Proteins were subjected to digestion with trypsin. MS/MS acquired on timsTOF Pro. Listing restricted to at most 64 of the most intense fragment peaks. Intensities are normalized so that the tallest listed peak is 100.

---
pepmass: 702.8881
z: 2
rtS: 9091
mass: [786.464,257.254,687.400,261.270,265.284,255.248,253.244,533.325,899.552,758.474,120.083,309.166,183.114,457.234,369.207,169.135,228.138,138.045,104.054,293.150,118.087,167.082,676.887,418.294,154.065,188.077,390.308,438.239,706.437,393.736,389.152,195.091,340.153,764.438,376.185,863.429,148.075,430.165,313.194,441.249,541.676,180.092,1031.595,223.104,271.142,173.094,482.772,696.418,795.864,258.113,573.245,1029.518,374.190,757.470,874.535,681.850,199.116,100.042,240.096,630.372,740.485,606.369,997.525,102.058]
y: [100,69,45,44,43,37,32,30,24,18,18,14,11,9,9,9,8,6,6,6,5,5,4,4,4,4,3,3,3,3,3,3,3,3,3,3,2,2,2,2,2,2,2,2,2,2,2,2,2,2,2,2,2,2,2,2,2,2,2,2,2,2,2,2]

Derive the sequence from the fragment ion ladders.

The precursor at m/z 702.8881, charge 2+, has a neutral mass of 1403.762 Da.

b-ion ladder, read starting at the N-terminus, from a single proton (1.007):
b1 418.294: +417.287 = L/I with the terminal +304.21
b2 533.325: +115.031 = D
b3 630.372: +97.047 = P
b4 687.400: +57.028 = G
b5 786.464: +99.064 = V
b6 899.552: +113.088 = L/I
Between the last b ion and the whole peptide (MH+ - H2O): 487.21 = a gap that this step does not resolve

These singly charged ions give only part of the sequence: (+304.21)-LDPGVL{487.21}. Leu and Ile weigh the same, so both are written L.

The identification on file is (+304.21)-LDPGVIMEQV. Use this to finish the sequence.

- MEQV: calculated 487.210, observed 487.21
The peptide's calculated mass is 1403.765 Da.

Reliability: 0.99
Assigned peaks: b(5) (786.464) | b(4) (687.400) | b(2) (533.325) | b(6) (899.552) | a(5) (758.474) | immonium M (104.054) | y(1) (118.087) | b(1) (418.294) | a(1) (390.308) | b(3) (630.372)